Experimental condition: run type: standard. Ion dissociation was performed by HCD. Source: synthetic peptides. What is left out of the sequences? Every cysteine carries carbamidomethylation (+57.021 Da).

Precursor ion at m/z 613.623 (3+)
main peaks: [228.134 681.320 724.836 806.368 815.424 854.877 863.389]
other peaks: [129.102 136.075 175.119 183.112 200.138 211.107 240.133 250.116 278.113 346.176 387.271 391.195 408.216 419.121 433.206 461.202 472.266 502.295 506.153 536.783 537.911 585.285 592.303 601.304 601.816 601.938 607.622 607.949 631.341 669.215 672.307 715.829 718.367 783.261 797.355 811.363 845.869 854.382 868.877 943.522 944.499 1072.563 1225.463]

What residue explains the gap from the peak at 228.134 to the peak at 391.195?
Gap of 163.061 observed, consistent with residue mass 163.063 for tyrosine (Y).

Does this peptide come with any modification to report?
Negative.

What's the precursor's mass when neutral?
M = (m/z − 1.00728) × 3 = 1837.847 Da.

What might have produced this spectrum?
#1 INYSCEEKPSEDLVR | near certain, 99%

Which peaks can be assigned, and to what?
{"y1 +R": 175.119, "y3 +LV": 387.271, "y4 +D": 502.295, "y5 +E": 631.341, "y6 +S": 718.367, "y7 +P": 815.424, "y7 2+": 408.216, "y8 +K": 943.522, "y8 2+": 472.266, "y9 +E": 1072.563, "y9 2+": 536.783, "y10 2+ +E": 601.304, "y11 2+ +C": 681.320, "y12 2+ +S": 724.836, "y13 2+ +Y": 806.368, "y13 3+": 537.911, "y14 2+ +N": 863.389, "b2 +IN": 228.134, "b3 +Y": 391.195, "y10-H2O 2+": 592.303, "y12-H2O 2+": 715.829, "y13-H2O 2+": 797.355, "y14-H2O 2+": 854.382, "y14-NH3 2+": 854.877, "b2-NH3": 211.107, "b4-NH3": 461.202, "a2": 200.138, "p-H2O 3+": 607.622, "p-NH3 3+": 607.949, "NY-CO internal": 250.116, "NY internal": 278.113, "CEE internal": 419.121, "SCEE internal": 506.153, "imm(Y)": 136.075}